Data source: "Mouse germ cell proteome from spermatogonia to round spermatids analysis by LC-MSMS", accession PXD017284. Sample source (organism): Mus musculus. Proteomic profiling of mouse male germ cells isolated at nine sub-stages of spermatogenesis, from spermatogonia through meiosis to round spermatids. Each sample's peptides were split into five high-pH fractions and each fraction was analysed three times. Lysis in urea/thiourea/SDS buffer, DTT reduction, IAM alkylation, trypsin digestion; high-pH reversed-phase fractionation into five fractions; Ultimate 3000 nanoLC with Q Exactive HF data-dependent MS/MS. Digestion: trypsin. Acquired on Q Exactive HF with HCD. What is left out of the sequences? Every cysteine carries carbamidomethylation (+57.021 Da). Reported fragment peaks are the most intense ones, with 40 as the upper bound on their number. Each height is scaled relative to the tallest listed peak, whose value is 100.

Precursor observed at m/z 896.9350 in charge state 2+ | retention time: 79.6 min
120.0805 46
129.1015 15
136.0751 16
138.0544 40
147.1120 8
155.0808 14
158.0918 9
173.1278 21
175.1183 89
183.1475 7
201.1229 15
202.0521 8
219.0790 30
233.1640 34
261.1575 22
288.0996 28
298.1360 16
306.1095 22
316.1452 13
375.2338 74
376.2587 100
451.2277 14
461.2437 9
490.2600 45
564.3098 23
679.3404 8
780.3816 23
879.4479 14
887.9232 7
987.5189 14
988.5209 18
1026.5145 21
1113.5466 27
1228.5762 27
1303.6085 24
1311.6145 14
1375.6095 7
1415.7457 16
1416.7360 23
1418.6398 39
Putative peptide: SLQCETLRDTVDSLR (prob. 55%)
Observed mass: 1791.855 Da
Annotation: y1-NH3+ = 158.0918 | a2+ = 173.1278 | y1+ = 175.1183 | b2+ = 201.1229 | y3+ = 375.2338 | y4+ = 490.2600 | b12+ = 1418.6398